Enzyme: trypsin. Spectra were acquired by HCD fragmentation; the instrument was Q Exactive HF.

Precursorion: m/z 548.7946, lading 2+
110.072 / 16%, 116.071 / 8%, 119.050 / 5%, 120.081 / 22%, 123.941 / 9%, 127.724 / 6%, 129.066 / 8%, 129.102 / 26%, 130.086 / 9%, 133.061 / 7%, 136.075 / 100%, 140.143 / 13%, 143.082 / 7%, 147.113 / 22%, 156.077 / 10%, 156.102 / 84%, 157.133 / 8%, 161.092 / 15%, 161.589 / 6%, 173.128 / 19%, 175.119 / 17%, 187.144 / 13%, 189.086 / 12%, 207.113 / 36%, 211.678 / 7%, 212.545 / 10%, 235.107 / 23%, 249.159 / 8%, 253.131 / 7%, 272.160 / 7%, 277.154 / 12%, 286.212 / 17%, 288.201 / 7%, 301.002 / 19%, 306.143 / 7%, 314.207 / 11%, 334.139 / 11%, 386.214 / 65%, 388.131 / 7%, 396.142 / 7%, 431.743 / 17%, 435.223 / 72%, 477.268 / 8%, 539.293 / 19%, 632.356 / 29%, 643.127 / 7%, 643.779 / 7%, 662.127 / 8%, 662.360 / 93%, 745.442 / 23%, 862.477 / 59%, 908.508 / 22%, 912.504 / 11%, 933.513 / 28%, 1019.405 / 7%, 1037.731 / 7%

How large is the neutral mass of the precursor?
Applying (m/z − 1.00728) × 2 yields 1095.575 Da.

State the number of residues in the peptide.
Residue count: 8.

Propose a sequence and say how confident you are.
YAK(lac)LYPNR
Assignment confidence: 0.90
Could also be: none

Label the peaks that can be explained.
136.075 is immonium Y | 175.119 is y1 | 207.113 is a2 | 235.107 is b2 | 249.159 is internal LY-CO | 272.160 is internal AK(lac) | 277.154 is internal LY | 286.212 is internal K(lac)L-CO | 314.207 is internal K(lac)L | 386.214 is y3 | 431.743 is y6^2+ | 435.223 is b3 | 477.268 is internal K(lac)LY | 662.360 is y5 | 862.477 is y6 | 933.513 is y7

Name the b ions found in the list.
b2 and b3.

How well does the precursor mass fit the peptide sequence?
The deviation from the calculated m/z of 548.7929 is +3.1 ppm.

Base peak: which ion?
What appears at m/z 136.075 is immonium Y, namely the immonium ion of tyrosine.